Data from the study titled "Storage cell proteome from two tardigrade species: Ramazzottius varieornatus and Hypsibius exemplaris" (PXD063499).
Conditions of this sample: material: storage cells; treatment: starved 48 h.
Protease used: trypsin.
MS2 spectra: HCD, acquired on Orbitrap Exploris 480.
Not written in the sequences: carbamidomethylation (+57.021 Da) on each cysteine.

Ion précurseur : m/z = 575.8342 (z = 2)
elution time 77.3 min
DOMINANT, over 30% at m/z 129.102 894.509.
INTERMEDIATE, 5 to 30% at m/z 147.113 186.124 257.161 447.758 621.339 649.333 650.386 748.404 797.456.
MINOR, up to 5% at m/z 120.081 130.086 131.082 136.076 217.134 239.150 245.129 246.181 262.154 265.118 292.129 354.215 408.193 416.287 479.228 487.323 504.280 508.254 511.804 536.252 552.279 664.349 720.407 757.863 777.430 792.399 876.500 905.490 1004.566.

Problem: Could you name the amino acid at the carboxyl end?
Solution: Lysine, symbol K.

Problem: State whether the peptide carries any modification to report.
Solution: None.

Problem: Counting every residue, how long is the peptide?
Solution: Length: 11 residues.

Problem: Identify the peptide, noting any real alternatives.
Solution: {"AGKPFYAGLVK": 0.99}

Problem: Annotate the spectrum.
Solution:
120.081 → F immonium
129.102 → y(1)-18
130.086 → y(1)-17
136.076 → Y immonium
147.113 → y(1)
186.124 → int(GK)
217.134 → int(PF-28)
239.150 → b(3)-18
245.129 → int(PF)
246.181 → y(2)
257.161 → b(3)
292.129 → int(YAG)
354.215 → b(4)
408.193 → int(PFY)
416.287 → y(4)
447.758 → y(8)^2+
479.228 → int(PFYA)
487.323 → y(5)
511.804 → y(9)^2+
536.252 → int(PFYAG)
649.333 → int(PFYAGL)
650.386 → y(6)
664.349 → b(6)
792.399 → b(8)
797.456 → y(7)
894.509 → y(8)
905.490 → b(9)
1004.566 → b(10)

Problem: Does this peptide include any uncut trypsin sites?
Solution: None.

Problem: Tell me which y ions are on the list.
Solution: y1, y2, y4, y5, y6, y7, y8 and y9.

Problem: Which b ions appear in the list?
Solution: b3, b4, b6, b8, b9 and b10.